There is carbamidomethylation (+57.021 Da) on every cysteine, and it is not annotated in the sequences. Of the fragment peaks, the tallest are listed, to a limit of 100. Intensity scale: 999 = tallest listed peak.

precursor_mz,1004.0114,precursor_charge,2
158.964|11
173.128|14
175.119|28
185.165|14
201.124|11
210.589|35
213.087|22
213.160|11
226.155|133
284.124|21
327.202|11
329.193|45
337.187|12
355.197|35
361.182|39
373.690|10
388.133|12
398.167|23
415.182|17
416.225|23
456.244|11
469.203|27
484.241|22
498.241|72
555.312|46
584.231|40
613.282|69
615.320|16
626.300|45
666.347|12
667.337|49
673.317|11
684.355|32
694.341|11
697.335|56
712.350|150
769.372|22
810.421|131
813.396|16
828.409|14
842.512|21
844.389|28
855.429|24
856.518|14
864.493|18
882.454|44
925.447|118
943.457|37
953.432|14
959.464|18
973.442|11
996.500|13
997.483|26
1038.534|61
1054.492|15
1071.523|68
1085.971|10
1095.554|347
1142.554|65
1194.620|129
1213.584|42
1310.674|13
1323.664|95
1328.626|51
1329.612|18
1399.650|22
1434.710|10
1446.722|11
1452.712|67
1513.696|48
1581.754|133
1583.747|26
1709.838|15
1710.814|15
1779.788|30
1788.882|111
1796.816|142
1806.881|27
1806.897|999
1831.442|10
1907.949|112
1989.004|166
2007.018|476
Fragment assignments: y16+ = 1806.897, parent+ = 2007.018, y10+ = 1095.554, internal-PKEEEV = 712.350, internal-PK = 226.155, y14+ = 1581.754, y7+ = 810.421, y11+ = 1194.620, y8+ = 925.447, y17+ = 1907.949, y16-H2O+ = 1788.882, y12+ = 1323.664, y4+ = 498.241, internal-PKEEE = 613.282, y13+ = 1452.712, y9+ = 1038.534, y6+ = 697.335, b6-NH3+ = 667.337, b5+ = 555.312, y5+ = 626.300, y3+ = 361.182, internal-PKE = 355.197, b6+ = 684.355, y1+ = 175.119, y15++ = 855.429, internal-PKEE = 484.241, internal-EEVG = 415.182, b7+ = 813.396, y15+ = 1709.838, a2+ = 173.128, b12+ = 1310.674, internal-PKE-H2O = 337.187, b6-H2O+ = 666.347, internal-EEE = 388.133, b2+ = 201.124, internal-TPK = 327.202, internal-TPKE = 456.244, y13-H2O+ = 1434.710
Match: VTPKEEEVGLDLAQHGER
Match probability: 0.99
Other possibilities: none
Molecular formula: C85H139N25O31; Error: +0.7 ppm; Matched intensity: 73%; Bond coverage: 16 of 17; Species: Nitrososphaera viennensis; Residues whose order the peaks leave open: G16-E17

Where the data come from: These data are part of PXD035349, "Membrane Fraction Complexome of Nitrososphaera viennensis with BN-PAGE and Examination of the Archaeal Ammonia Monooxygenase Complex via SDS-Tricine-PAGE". Sample from Nitrososphaera viennensis EN76. Protein cleavage by trypsin. Measured on Q Exactive HF. Fragments with a clear isotope pattern were recalculated as singly charged ions.